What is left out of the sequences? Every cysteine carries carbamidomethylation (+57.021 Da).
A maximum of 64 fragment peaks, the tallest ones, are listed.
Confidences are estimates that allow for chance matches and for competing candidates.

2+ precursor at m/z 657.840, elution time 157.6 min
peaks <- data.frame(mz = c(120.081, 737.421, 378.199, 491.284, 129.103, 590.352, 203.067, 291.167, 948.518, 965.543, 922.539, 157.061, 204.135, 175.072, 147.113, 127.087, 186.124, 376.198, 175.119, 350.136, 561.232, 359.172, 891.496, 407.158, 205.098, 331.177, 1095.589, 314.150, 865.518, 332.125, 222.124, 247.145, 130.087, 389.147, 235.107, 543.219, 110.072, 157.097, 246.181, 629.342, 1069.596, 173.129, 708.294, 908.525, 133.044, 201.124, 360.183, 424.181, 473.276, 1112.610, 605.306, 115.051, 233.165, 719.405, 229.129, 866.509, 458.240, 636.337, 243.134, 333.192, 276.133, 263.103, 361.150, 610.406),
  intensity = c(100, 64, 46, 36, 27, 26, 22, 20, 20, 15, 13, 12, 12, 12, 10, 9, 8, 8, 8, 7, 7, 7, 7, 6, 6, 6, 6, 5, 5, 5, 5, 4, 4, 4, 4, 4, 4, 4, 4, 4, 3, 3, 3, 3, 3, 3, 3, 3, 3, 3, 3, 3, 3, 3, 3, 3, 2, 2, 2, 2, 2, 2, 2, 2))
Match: SDFGK[+43.0058]FVLSSGK
Assignment confidence: 0.99
Mods: carbamylation on K5; Formula: C59H91N15O19; Share of listed intensity explained: 80%; Bonds covered: 10 of 11; Protein: Calreticulin (CALR, P27797); Protein positions: 44-55; Organism: Homo sapiens; Neutral mass: 1313.665 Da
Matched peaks:
120.081	imm F
737.421	y7
378.199	y4
491.284	y5
129.103	y1-18
590.352	y6
203.067	b2
291.167	y3
948.518	y9-17
965.543	y9
204.135	y2
175.072	a2
147.113	y1
186.124	y2-18
376.198	int(FGK[+43.0058])
350.136	b3
561.232	b5-17
891.496	y8-17
407.158	b4
205.098	int(FG)
1095.589	y10-17
332.125	b3-18
247.145	int(FV)
130.087	y1-17
389.147	b4-18
235.107	int(DF-28)
173.129	int(LS-28)
708.294	b6-17
908.525	y8
201.124	int(LS)
473.276	y5-18
1112.610	y10
719.405	y7-18
229.129	int(GK[+43.0058])
263.103	int(DF)

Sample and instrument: This sample is of Homo sapiens origin. Conditions of this sample: strain: HEK293T; material: cells; method: Q Exactive, data-dependent MS/MS. Digestion enzyme: trypsin. Ion dissociation was performed by HCD.